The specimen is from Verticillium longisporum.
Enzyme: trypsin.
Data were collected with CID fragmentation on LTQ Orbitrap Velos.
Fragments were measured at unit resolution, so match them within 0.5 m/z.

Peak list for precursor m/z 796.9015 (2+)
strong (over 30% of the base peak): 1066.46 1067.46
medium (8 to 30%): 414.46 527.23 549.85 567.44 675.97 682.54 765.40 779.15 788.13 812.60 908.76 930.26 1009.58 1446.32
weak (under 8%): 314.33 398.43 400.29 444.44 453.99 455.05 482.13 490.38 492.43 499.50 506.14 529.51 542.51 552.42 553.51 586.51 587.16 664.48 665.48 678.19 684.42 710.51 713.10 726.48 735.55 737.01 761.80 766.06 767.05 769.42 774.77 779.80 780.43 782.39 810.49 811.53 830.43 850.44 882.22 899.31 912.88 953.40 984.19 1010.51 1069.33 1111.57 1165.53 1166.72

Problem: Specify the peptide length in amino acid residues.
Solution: 15 amino acid residues.

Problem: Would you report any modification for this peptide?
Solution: No modifications to list.

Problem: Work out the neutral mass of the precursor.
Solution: Neutral mass = 2 × (m/z − 1.00728) = 1591.788 Da.

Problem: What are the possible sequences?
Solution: {"IEANVGPFPDATSFK": 0.99}

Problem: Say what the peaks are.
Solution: 1066.46 = y10, 1067.46 = y10 13C, 1009.58 = y9, 527.23 = b5, 765.40 = y7, 675.97 = y13++, 788.13 = parent-H2O++, 1010.51 = y9 13C, 1165.53 = y11, 482.13 = y4, 1166.72 = y11 13C, 810.49 = b8-H2O, 1111.57 = b11

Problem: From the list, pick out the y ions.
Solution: y4, y7, y9, y10, y11 and y13.

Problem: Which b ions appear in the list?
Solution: b5 and b11.

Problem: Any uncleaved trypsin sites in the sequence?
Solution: Zero.